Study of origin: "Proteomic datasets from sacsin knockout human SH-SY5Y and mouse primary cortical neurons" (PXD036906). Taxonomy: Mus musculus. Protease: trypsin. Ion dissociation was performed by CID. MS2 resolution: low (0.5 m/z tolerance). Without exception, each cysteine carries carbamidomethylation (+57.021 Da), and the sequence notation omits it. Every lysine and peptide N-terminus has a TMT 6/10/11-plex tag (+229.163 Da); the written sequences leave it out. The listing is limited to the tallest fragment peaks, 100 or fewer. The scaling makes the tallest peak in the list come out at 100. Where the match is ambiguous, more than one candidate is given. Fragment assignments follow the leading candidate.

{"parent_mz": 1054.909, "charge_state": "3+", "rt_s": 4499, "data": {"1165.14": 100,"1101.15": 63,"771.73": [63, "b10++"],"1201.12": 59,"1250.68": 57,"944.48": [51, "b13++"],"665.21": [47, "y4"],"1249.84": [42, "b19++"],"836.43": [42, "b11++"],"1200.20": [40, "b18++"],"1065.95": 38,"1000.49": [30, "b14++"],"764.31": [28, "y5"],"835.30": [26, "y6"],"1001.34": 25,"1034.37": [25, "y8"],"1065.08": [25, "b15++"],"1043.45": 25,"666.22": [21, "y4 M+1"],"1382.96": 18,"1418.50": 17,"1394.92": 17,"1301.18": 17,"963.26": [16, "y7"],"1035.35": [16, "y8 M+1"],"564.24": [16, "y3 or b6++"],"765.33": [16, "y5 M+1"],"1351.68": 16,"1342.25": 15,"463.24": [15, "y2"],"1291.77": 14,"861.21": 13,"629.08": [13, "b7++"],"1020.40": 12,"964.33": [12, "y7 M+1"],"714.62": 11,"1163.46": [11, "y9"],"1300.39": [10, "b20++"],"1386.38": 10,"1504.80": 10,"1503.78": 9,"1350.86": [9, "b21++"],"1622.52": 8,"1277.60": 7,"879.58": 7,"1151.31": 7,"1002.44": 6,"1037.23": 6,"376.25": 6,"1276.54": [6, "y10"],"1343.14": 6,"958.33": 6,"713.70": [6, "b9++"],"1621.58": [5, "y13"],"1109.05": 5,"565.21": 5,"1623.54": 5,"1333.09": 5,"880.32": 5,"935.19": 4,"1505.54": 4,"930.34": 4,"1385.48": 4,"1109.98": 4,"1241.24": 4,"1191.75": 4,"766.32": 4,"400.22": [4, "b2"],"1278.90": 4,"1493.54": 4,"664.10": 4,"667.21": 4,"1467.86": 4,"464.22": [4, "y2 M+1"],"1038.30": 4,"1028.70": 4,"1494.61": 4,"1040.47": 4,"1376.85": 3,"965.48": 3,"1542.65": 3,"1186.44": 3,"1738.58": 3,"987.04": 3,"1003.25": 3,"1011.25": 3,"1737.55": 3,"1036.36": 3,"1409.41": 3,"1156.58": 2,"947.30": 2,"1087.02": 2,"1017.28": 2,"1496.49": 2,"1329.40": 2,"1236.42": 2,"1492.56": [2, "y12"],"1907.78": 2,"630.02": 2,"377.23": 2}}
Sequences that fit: {"VAPSKWEAVDESELEAQAVTTSK": "99%"}
Mods: only the fixed ones | Molecular formula: C131[13C]12H231N30[15N]3O46 | Theoretical neutral mass: 3161.7065 Da | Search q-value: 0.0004 | Source protein: U2 snRNP-associated SURP motif-containing protein (U2surp, Q6NV83) | Residues: 756-778 | Precursor neutral mass: 3161.705 Da | Stretches of unproven order: V1-A2, P3-E7, A8-V9, S12-E13, S22-K23